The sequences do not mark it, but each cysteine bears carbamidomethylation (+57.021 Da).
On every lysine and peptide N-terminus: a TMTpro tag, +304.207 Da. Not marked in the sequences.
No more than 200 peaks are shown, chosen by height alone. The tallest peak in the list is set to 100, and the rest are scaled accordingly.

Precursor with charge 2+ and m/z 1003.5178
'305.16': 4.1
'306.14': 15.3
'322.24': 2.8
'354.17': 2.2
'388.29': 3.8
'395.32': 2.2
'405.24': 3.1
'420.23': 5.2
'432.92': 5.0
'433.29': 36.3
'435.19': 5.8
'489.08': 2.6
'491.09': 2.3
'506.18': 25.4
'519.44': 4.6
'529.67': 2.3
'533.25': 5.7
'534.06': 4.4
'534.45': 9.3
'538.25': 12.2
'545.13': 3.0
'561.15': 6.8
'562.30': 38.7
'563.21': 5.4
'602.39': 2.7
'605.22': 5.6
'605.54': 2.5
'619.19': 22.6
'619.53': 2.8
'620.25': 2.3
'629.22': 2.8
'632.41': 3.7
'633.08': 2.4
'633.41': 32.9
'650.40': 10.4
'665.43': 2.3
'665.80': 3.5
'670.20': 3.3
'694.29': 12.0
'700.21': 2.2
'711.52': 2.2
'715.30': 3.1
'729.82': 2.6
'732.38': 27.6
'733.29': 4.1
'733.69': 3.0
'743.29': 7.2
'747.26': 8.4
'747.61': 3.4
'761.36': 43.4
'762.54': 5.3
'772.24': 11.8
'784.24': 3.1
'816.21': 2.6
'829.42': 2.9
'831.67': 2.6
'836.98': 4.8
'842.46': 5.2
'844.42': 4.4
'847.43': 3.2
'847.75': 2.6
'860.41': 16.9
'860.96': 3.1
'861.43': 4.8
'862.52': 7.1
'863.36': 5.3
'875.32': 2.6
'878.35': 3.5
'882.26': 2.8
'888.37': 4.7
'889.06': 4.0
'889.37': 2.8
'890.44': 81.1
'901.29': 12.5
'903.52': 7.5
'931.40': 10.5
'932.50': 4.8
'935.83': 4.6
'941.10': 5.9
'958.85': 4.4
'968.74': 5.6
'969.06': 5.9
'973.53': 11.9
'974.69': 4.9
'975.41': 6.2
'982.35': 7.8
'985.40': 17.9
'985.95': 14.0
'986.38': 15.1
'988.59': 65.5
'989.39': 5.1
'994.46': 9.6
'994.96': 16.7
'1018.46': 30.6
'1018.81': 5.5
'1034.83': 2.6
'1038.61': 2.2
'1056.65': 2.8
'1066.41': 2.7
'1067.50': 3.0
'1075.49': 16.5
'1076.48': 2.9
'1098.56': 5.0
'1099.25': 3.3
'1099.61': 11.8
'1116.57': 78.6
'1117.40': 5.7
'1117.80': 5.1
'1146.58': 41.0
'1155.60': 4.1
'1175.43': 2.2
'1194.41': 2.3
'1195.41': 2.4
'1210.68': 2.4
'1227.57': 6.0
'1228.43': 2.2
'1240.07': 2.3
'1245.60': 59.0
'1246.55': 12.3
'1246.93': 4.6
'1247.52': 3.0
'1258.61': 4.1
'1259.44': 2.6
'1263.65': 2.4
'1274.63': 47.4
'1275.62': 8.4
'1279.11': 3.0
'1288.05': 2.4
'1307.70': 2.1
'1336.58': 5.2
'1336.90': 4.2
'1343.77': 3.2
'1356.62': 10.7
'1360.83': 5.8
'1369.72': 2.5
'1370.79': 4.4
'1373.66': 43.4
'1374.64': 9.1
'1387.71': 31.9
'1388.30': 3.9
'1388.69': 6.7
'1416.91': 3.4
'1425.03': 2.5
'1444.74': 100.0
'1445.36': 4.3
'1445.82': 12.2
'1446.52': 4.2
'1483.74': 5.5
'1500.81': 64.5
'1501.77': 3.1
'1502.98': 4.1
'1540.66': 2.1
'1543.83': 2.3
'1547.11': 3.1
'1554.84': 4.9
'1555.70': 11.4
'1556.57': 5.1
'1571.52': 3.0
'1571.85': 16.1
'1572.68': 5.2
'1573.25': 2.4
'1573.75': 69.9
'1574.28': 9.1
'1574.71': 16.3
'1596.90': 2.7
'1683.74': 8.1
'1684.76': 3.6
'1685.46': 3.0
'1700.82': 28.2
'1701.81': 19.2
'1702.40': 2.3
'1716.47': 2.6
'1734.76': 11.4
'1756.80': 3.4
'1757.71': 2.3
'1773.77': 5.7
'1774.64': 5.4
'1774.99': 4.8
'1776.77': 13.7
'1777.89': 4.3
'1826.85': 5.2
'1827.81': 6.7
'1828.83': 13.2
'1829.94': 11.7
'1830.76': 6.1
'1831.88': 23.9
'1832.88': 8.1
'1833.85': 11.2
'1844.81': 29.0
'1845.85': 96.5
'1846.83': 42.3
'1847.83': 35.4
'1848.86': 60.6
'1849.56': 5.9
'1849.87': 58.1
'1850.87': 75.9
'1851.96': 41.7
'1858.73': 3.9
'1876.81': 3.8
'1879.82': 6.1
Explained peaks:
  306.14 y2
  435.19 y3
  506.18 y4
  619.19 y5
  732.38 y6
  860.41 y7
  931.40 y8
  988.59 y9
  1116.57 y10
  1245.60 y11
  1373.66 y12
  1444.74 y13
  1573.75 y14
  433.29 b1
  562.30 b2
  633.41 b3
  761.36 b4
  890.44 b5
  1018.46 b6
  1075.49 b7
  1146.58 b8
  1274.63 b9
  1387.71 b10
  1500.81 b11
  1571.85 b12
  1700.82 b13
  1831.88 b14
  842.46 y7-H2O
  1098.56 y10-H2O
  1099.61 y10-NH3
  1227.57 y11-H2O
  1356.62 y12-NH3
  1555.70 y14-H2O
  1369.72 b10-H2O
  1483.74 b11-NH3
  1554.84 b12-NH3
  405.24 a1
  534.45 a2
  862.52 a5
  994.46 precursor-H2O 2+
  563.21 b2 iso1
  733.29 y6 iso1
  762.54 b4 iso1
  932.50 y8 iso1
  1076.48 b7 iso1
  1117.40 y10 iso1
  1228.43 y11-H2O iso1
  1246.55 y11 iso1
  1275.62 b9 iso1
  1374.64 y12 iso1
  1501.77 b11 iso1
  1556.57 y14-H2O iso1
  1572.68 b12 iso1
  1701.81 b13 iso1
  1832.88 b14 iso1
Peptide matches:
- QEAQEQGAQLIAEMR, secure, 99%
PTMs: only the fixed ones
Precursor error: -0.6 ppm
Matched intensity: 53%
Backbone bonds with an ion: 14 of 14
Protein match: ATP synthase subunit b (atpF, A0A291QGD3)
Protein positions: 94-108
Measured neutral mass: 2005.021 Da
Residues the ladder does not order: none

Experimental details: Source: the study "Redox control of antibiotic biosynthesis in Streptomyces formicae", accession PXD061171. Organism: Streptomyces formicae. The sample: material: whole-cell biomass; medium: SFM agar; time: 5 days growth. Protease used: trypsin. Acquisition: CID on Orbitrap Eclipse. Fragment tolerance: 0.5 m/z.